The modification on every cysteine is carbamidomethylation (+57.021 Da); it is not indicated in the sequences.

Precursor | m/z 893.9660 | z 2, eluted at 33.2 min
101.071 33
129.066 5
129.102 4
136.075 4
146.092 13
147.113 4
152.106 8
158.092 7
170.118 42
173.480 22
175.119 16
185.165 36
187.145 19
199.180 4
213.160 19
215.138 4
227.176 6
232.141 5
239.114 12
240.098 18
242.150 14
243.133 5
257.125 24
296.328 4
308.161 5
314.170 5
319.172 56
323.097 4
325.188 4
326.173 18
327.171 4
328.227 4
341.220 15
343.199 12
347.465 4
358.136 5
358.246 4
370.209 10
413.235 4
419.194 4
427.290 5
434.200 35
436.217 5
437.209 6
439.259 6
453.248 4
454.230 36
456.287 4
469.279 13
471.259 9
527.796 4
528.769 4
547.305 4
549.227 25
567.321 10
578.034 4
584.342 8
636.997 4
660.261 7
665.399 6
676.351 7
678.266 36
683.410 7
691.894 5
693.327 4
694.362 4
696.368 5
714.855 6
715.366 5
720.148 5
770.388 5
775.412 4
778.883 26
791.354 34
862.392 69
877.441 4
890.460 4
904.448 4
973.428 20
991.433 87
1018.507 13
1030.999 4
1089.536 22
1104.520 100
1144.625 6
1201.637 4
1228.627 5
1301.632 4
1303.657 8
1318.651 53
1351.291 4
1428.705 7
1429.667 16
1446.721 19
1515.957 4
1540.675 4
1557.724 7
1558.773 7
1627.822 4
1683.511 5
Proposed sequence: VLQQK[hydroxyisobutyryl]LEAIEDDSGR
ID confidence: 0.90
Mods: hydroxyisobutyrylation on K5; Molecular formula: C75H127N21O29; Error: +3.7 ppm; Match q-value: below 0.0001; Protein: Ubiquitin carboxyl-terminal hydrolase 14 (Usp14, Q9JMA1); Location: 210-224; Observed mass: 1785.917 Da; Order taken from the database: V1-L2
Ions assigned: Imm-Q at 101.071, y1-NH3 at 158.092, y1 at 175.119, a2 at 185.165, b2 at 213.160, int(LE-CO) at 215.138, y2 at 232.141, int(LQ) at 242.150, int(LE) at 243.133, int(QQ) at 257.125, int(LEA) at 314.170, y3 at 319.172, b3 at 341.220, int(QK[hydroxyisobutyryl]) at 343.199, int(LQQ) at 370.209, y4 at 434.200, b4 at 469.279, int(QQK[hydroxyisobutyryl]) at 471.259, y5 at 549.227, int(LQQK[hydroxyisobutyryl]) at 584.342, y6-H2O at 660.261, b5-H2O at 665.399, y6 at 678.266, b5 at 683.410, y12-H2O++ at 714.855, y13-H2O++ at 778.883, y7 at 791.354, y8 at 862.392, y9-H2O at 973.428, y9 at 991.433, y10 at 1104.520, y11-NH3 at 1301.632, y11 at 1318.651, y12-H2O at 1428.705, y12 at 1446.721

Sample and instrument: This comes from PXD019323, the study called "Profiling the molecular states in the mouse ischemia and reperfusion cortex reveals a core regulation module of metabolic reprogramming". Derived from Mus musculus. The protease used was trypsin. Instrument used: Q Exactive Plus. Fragmentation used: HCD.